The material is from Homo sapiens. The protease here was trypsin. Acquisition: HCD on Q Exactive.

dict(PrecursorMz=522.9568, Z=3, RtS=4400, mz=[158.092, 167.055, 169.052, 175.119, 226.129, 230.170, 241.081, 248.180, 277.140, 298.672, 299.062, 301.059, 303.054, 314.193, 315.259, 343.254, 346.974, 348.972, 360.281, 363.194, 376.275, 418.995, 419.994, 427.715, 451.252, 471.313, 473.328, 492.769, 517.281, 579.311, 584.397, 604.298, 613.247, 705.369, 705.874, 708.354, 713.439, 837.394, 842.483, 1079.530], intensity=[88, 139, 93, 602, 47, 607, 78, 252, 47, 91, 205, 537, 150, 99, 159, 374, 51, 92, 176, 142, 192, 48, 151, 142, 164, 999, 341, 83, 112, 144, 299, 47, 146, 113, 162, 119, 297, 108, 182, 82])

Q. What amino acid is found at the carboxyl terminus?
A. Residue: arginine (R).

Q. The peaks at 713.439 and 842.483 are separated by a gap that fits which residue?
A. The step is 129.044; glutamate (E) has residue mass 129.043 and matches it.

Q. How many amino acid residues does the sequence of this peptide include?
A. Length: 10 residues.

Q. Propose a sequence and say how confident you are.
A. (tmt)-LQLEEEQHRR
Est. probability: 99%
Competing matches: none found

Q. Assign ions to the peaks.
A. 175.12: y1+, 298.67: y4++, 363.19: y5++, 427.72: y6++, 343.25: b1+, 471.31: b2+, 584.40: b3+, 713.44: b4+, 842.48: b5+, 158.09: y1-NH3+, 314.19: y2-NH3+, 451.25: y3-NH3+, 226.13: y3-NH3++, 579.31: y4-NH3+, 708.35: y5-NH3+, 837.39: y6-NH3+, 1079.53: y8-NH3+, 604.30: y9-NH3++, 315.26: a1+, 517.28: prec-NH3+++, 230.17: intact tag

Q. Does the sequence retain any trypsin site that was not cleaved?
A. Number missed: 1, directly after R9.

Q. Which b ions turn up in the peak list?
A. b1, b2, b3, b4 and b5.

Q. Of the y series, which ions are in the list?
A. y1, y4, y5 and y6.